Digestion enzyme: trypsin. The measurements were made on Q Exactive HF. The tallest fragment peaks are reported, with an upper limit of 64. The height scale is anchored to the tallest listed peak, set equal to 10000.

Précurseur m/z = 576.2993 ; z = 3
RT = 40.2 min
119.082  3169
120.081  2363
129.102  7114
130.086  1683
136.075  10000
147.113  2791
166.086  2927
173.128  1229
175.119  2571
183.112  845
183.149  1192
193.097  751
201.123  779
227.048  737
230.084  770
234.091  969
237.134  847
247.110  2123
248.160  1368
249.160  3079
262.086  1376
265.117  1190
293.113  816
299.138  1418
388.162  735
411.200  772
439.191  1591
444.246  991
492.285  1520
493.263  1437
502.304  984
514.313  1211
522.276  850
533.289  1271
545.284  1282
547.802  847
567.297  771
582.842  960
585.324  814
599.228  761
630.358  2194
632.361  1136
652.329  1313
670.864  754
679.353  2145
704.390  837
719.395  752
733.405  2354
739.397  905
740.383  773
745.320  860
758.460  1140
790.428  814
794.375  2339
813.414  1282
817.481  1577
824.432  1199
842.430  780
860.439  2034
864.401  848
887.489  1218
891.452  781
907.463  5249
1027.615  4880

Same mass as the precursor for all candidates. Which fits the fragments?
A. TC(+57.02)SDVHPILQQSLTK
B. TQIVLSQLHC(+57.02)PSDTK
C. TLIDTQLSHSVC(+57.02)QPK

A, that is, TC(+57.02)SDVHPILQQSLTK.

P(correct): 99%
Annotation: 129.102 y1-H2O, 130.086 y1-NH3, 147.113 y1, 234.091 a2, 248.160 y2, 262.086 b2, 514.313 y9++, 582.842 y10++, 704.390 y6, 733.405 y13++, 813.414 y14++, 817.481 y7, 1027.615 y9
Another precursor seems to contribute: KVDEIQEPAESTLAAK (3+, m/z 576.97): 585.324 b5, 719.395 y7, 790.428 y8, 842.430 b7, 887.489 y9